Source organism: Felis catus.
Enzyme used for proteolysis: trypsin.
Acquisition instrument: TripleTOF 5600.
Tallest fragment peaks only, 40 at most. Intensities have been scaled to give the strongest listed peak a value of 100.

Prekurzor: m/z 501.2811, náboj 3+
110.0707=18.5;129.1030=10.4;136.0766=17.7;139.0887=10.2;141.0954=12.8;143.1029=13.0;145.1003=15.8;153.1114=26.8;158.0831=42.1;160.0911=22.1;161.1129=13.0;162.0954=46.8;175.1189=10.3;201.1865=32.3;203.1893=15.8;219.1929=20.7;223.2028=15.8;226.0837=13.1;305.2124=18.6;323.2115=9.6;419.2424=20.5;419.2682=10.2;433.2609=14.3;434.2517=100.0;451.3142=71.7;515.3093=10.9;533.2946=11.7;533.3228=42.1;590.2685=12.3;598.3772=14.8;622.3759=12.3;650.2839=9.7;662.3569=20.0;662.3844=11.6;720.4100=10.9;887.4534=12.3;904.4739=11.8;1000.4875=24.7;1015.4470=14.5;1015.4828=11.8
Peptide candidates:
1) [+304.2054]-EVENQFK[+304.2054]	98%
Molecular formula: C53[13C]14H108N16[15N]2O20 | Calculated monoisotopic mass: 1500.8398 Da | Precursor error: -12.2 ppm | Bonds covered: 5 of 6 | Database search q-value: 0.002 | Source protein: Aminopeptidase (ERAP1, A0ABI7WVQ6) | Species: Felis catus | Observed mass: 1500.821 Da | Order not fixed by the main ion series: N4-Q5
Explained peaks: 305.2124 whole tag; 434.2517 b1; 451.3142 y1; 515.3093 b2-H2O; 533.3228 b2; 598.3772 y2; 662.3569 b3; 887.4534 b5-NH3; 904.4739 b5